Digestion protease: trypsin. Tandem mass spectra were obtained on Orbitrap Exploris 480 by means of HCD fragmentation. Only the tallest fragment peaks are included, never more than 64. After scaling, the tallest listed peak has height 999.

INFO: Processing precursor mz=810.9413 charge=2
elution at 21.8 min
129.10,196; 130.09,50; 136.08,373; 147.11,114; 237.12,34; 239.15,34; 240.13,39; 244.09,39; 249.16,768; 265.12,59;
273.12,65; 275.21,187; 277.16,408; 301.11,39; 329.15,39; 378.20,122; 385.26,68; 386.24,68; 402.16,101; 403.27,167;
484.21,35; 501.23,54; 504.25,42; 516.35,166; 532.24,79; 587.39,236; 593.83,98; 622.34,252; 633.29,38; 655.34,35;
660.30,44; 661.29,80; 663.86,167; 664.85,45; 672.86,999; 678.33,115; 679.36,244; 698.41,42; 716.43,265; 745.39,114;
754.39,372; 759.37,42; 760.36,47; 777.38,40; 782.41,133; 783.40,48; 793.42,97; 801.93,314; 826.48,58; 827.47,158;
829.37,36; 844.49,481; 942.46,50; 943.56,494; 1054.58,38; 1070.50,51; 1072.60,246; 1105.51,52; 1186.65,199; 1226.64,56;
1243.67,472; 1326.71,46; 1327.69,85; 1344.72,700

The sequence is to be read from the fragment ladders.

Precursor (2+) at m/z 810.9413: neutral mass 1619.868 Da.

y ladder from the C-terminus, baseline water + proton = 19.018:
y1 147.11: +128.09 = K
y2 275.21: +128.10 = K
y3 403.27: +128.06 = Q
y4 516.35: +113.08 = L/I
y5 587.39: +71.04 = A
y6 716.43: +129.04 = E
y7 844.49: +128.06 = Q
y8 943.56: +99.07 = V
y9 1072.60: +129.04 = E
y10 1186.65: +114.05 = N
y11 1243.67: +57.02 = G
y12 1344.72: +101.05 = T
Beyond the last y ion, up to the whole peptide (MH+): 276.16 = a gap that may be L/I + Y (this step gives no order)

b series, N-terminal end first, starting from the mass of a proton (1.007):
b2 277.16: +276.15 = a gap that may be L/I + Y (this step gives no order)
b3 378.20: +101.04 = T
b 777.38: +399.18 = an open gap
b 1105.51: +328.13 = an open gap

Putting the steps together: [276.15 Da]TGNEVQEALQKK. This is not a full sequence. Mass does not tell L from I, so L stands for either.

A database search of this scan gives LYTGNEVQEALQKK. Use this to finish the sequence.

- LY: calculated 276.147, observed 276.15
Whole peptide: calculated 1619.852 Da, measured 1619.868.

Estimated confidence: 99%
Fragment assignments:
y1-H2O: 129.10
y1-NH3: 130.09
imm. Y: 136.08
y1: 147.11
int. YT-CO: 237.12
int. NE: 244.09
a2: 249.16
int. YT: 265.12
int. TGN: 273.12
y2: 275.21
b2: 277.16
int. GNE: 301.11
int. QEA: 329.15
b3: 378.20
y3-H2O: 385.26
y3-NH3: 386.24
int. TGNE: 402.16
y3: 403.27
y4: 516.35
b5-NH3: 532.24
y5: 587.39
y10++: 593.83
y11++: 622.34
b6-H2O: 660.30
b6-NH3: 661.29
y12-H2O++: 663.86
y12++: 672.86
y6: 716.43
y13-H2O++: 745.39
y13++: 754.39
b7-H2O: 759.37
b7: 777.38
parent-H2O++: 801.93
y7-H2O: 826.48
y7-NH3: 827.47
y7: 844.49
y8: 943.56
y9-H2O: 1054.58
y9: 1072.60
b10: 1105.51
y10: 1186.65
y11-NH3: 1226.64
y11: 1243.67
y12-H2O: 1326.71
y12-NH3: 1327.69
y12: 1344.72